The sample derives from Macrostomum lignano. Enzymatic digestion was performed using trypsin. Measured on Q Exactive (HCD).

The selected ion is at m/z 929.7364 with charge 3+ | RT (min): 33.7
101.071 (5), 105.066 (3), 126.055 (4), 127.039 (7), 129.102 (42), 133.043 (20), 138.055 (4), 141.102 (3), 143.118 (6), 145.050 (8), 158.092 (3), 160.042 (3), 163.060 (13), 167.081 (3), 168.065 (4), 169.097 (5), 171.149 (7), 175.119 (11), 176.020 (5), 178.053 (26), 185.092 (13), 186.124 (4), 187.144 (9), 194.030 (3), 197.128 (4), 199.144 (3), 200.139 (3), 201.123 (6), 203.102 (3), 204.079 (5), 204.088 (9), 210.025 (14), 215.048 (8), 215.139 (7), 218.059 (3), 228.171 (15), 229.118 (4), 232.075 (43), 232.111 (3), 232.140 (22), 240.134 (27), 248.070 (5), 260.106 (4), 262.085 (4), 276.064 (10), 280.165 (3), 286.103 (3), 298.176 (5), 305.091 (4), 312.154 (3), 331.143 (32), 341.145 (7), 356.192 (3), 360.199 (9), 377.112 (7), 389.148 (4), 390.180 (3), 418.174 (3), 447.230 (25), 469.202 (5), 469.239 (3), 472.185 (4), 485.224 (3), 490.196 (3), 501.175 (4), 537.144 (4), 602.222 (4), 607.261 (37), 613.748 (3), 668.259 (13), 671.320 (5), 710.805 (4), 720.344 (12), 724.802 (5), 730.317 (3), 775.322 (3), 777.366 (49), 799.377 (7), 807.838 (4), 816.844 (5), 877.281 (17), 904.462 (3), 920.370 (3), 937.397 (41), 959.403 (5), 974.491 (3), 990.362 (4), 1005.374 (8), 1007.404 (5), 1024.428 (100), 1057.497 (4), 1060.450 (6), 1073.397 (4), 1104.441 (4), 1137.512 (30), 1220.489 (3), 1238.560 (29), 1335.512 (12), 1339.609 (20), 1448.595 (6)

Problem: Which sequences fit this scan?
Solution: AC[+57.0215]VKPDQC[+57.0215]TC[+57.0215]DLTTLSC[+57.0215]GLC[+57.0215]SQGR
Probability correct: 99%

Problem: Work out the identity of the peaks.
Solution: 175.119: y1, 232.140: y2, 360.199: y3, 447.230: y4, 607.261: y5, 720.344: y6, 777.366: y7, 937.397: y8, 469.202: y8^2, 1024.428: y9, 1137.512: y10, 1238.560: y11, 1339.609: y12, 232.075: b2, 331.143: b3, 671.320: b6, 799.377: b7, 959.403: b8, 1060.450: b9, 1220.489: b10, 1335.512: b11, 668.259: b11^2, 1448.595: b12, 724.802: b12^2, 775.322: b13^2, 158.092: y1-NH3, 920.370: y8-NH3, 1007.404: y9-NH3, 816.844: b14-H2O^2, 204.079: a2, 185.092: int(TT-H2O), 187.144: int(LT-CO), 197.128: int(LT-H2O), 201.123: int(LS), 203.102: int(TT), 215.139: int(LT), 218.059: int(C[+57.0215]G), 228.171: int(VK), 229.118: int(DL), 232.111: int(C[+57.0215]V-CO), 248.070: int(SC[+57.0215]), 260.106: int(C[+57.0215]V), 262.085: int(C[+57.0215]T), 276.064: int(C[+57.0215]D), 305.091: int(SC[+57.0215]G), 341.145: int(PDQ), 377.112: int(TC[+57.0215]D), 389.148: int(C[+57.0215]DL), 418.174: int(LSC[+57.0215]G), 469.239: int(KPDQ), 490.196: int(TC[+57.0215]DL), 501.175: int(PDQC[+57.0215]), 537.144: int(C[+57.0215]TC[+57.0215]D), 602.222: int(PDQC[+57.0215]T), 101.071: imm. Q, 133.043: imm. C(cam)

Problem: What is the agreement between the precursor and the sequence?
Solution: The calculated m/z comes out at 929.7378, for an error of -1.5 ppm.